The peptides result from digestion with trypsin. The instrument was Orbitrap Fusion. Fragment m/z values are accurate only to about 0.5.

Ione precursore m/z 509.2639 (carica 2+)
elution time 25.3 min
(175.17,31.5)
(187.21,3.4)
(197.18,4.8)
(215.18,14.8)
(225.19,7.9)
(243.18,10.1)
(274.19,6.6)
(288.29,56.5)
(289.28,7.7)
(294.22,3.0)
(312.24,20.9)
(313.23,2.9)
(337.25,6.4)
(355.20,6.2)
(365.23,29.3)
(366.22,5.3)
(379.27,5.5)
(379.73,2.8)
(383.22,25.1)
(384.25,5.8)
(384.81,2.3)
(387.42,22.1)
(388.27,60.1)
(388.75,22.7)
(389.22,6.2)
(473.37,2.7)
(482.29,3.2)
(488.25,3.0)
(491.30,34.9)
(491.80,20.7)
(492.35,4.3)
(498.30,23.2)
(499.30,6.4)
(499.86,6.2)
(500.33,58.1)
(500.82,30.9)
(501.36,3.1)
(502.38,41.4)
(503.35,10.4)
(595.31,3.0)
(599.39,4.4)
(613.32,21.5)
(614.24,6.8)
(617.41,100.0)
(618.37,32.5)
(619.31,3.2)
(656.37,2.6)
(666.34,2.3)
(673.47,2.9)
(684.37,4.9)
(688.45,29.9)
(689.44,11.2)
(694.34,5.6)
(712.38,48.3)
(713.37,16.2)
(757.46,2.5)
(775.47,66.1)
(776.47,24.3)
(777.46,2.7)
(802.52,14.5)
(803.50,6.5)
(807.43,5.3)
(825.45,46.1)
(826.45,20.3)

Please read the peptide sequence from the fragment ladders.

Neutral mass 1016.513 Da (precursor m/z 509.2639, 2+).

y series from the C-terminal end, starting value H2O + H+ (19.018):
y1 175.17: +156.15 = R
y2 288.29: +113.12 = L/I
y3 387.42: +99.13 = V
y4 502.38: +114.96 = D
y5 617.41: +115.03 = D
y6 688.45: +71.04 = A
y7 775.47: +87.02 = S
Gap between the last y ion and the whole peptide (MH+): 242.05 = a gap that may be E + L/I, or K/Q + N (this step gives no order)

Reading, N- to C-terminus: [242.05 Da]SADDVLR (unresolved stretches are given as masses). Each L may be isoleucine.

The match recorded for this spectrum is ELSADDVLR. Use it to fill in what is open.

- EL: calculated 242.127, observed 242.05
The peptide's calculated mass is 1016.514 Da.

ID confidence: firm, 99%
Fragment assignments: 175.17 (y1), 288.29 (y2), 387.42 (y3), 502.38 (y4), 617.41 (y5), 688.45 (y6), 775.47 (y7), 388.27 (y7++), 243.18 (b2), 599.39 (y5-H2O), 757.46 (y7-H2O), 225.19 (b2-H2O), 312.24 (b3-H2O), 383.22 (b4-H2O), 498.30 (b5-H2O), 613.32 (b6-H2O), 712.38 (b7-H2O), 825.45 (b8-H2O), 215.18 (a2), 500.33 (prec-H2O++), 384.25 (b4-H2O M+1), 499.30 (b5-H2O M+1), 503.35 (y4 M+1), 614.24 (b6-H2O M+1), 618.37 (y5 M+1), 689.44 (y6 M+1), 713.37 (b7-H2O M+1), 776.47 (y7 M+1), 826.45 (b8-H2O M+1)